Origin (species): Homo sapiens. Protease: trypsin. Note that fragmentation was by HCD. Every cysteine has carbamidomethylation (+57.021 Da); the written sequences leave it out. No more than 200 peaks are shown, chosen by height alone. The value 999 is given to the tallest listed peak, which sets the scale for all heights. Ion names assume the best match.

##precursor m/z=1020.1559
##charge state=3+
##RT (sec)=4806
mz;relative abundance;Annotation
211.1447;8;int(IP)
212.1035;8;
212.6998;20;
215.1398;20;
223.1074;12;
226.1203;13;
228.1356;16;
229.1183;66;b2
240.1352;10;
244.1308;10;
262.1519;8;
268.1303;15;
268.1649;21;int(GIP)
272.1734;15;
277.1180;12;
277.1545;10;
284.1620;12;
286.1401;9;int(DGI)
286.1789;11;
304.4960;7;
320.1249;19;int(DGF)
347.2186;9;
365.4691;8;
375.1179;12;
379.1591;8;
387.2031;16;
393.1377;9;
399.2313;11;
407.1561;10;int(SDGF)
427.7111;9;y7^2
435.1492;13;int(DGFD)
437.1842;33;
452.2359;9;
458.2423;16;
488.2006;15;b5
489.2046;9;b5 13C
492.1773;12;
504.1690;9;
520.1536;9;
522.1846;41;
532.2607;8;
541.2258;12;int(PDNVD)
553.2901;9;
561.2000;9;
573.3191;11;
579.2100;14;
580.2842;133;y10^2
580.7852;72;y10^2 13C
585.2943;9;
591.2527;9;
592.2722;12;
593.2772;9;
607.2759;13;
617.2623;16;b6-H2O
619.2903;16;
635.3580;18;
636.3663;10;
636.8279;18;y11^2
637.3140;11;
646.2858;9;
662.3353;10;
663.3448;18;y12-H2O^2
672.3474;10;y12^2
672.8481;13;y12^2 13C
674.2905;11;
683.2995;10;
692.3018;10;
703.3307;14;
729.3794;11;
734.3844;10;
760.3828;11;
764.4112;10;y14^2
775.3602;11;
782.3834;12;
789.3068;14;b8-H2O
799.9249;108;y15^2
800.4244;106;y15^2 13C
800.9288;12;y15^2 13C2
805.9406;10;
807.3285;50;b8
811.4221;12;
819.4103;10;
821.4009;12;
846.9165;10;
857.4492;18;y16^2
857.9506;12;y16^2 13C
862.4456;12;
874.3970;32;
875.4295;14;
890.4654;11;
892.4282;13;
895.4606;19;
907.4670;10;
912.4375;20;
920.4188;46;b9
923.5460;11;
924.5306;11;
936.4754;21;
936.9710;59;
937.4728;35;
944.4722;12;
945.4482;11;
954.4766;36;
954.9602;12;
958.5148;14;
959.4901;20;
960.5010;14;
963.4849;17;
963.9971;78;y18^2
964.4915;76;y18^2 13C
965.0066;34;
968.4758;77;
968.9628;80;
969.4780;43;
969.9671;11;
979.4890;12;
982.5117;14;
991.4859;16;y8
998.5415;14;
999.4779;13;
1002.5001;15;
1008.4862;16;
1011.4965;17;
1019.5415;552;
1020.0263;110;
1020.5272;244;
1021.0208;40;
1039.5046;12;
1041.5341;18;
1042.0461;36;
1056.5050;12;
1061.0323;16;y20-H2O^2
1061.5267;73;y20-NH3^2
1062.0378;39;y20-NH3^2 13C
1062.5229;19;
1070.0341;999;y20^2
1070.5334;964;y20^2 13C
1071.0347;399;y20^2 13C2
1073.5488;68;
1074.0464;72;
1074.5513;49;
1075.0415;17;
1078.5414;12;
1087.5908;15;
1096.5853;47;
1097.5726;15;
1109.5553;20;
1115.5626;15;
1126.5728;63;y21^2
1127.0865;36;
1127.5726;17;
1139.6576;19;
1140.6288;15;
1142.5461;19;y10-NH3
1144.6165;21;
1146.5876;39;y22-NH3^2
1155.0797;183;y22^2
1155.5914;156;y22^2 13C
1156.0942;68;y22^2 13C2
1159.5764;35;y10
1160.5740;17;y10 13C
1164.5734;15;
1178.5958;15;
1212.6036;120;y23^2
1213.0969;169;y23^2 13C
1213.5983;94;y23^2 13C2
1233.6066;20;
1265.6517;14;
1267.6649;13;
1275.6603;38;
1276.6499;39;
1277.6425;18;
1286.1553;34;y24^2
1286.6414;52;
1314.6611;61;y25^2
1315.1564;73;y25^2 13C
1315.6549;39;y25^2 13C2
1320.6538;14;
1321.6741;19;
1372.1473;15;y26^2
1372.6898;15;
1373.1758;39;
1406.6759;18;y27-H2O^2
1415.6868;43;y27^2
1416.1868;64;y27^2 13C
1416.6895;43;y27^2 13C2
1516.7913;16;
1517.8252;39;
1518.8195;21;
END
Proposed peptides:
1. N(deam)ISDGFDGIPDNVDAALALPAHSYSGRER (99%)
Chemical formula: C131H200N38O47
Mass error: +1.0 ppm
Bond coverage: 17 of 28